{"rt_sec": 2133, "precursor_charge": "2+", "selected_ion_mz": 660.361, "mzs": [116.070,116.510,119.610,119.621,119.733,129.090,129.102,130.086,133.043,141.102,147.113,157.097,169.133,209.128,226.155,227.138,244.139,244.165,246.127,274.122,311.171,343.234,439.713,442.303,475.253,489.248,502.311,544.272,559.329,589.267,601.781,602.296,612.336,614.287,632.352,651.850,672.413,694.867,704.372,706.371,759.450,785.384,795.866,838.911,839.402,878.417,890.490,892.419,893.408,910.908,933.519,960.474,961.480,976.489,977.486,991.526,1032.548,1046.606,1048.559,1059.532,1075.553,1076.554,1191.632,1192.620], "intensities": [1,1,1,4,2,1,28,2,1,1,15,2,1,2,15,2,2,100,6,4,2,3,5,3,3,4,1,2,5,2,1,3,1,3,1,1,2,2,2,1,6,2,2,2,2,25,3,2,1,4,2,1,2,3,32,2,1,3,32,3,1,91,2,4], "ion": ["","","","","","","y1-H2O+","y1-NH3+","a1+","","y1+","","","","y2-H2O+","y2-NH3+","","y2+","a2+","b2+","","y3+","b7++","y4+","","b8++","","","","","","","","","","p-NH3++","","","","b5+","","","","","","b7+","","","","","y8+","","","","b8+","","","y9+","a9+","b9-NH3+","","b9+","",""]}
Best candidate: C(+57.02)LLYRGDVVPK, probability 99%
Mods: carbamidomethylation on C1
Monoisotopic mass: 1318.7067 Da
Share of listed intensity explained: 81%
Cleavages seen: 7 of 10

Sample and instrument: Species in the dataset: Homo sapiens and Mus musculus. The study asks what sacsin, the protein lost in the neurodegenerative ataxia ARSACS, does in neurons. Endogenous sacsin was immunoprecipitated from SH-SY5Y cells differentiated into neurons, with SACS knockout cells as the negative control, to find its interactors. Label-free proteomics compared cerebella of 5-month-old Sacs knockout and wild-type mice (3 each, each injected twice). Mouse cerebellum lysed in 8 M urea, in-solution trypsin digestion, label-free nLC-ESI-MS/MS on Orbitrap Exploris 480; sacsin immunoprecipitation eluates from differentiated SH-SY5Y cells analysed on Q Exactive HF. Sample conditions: strain: C57BL/6; material: cerebellum; genotype: Sacs knockout; extract: whole tissue lysate (8 M urea); method: Orbitrap Exploris 480. Protein cleavage by trypsin. Fragmentation | HCD.